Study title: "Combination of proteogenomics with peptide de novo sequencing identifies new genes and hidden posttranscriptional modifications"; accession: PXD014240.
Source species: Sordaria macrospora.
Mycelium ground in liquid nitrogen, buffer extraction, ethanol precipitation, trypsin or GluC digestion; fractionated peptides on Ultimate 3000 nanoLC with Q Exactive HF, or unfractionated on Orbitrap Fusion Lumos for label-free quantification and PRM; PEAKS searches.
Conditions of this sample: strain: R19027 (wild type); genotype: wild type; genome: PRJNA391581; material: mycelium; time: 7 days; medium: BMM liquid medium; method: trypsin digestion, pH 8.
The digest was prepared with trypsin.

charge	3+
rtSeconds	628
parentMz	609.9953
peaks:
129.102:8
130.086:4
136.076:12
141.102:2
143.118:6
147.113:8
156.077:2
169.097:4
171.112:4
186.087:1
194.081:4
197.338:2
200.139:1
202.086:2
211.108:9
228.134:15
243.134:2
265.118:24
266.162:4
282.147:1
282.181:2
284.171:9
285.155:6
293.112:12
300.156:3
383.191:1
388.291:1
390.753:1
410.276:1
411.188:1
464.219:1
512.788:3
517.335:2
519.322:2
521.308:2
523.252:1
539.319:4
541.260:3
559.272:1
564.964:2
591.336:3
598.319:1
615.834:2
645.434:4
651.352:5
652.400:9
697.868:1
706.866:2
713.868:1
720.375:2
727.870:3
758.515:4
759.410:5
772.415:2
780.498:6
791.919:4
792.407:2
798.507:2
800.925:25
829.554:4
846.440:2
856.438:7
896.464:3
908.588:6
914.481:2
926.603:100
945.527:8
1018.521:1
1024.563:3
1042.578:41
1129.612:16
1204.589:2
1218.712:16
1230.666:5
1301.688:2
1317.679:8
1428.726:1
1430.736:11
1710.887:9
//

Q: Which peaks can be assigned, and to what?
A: 129.10 is y_1-H2O, 130.09 is y_1-NH3, 143.12 is int GL-CO, 147.11 is y_1, 171.11 is int GL, 186.09 is int QG, 200.14 is a_2, 211.11 is b_2-NH3, 228.13 is b_2, 243.13 is int LE, 266.16 is y_2-H2O, 282.15 is int SPP, 284.17 is y_2, 285.16 is b_3, 300.16 is int GLE, 383.19 is int TSPP, 512.79 is y_9-H2O++, 591.34 is y_5, 598.32 is b_6, 615.83 is y_11++, 651.35 is y_12++, 706.87 is y_13-H2O++, 720.38 is y_6, 772.42 is y_14++, 791.92 is y_15-H2O++, 792.41 is y_15-NH3++, 800.93 is y_15++, 856.44 is y_16-NH3++, 945.53 is y_8, 1024.56 is y_9-H2O, 1042.58 is y_9, 1129.61 is y_10, 1230.67 is y_11, 1301.69 is y_12, 1430.74 is y_13, 1710.89 is y_16-H2O

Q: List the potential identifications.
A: VQGLEATSPPKEGHIHK [very high, 99%]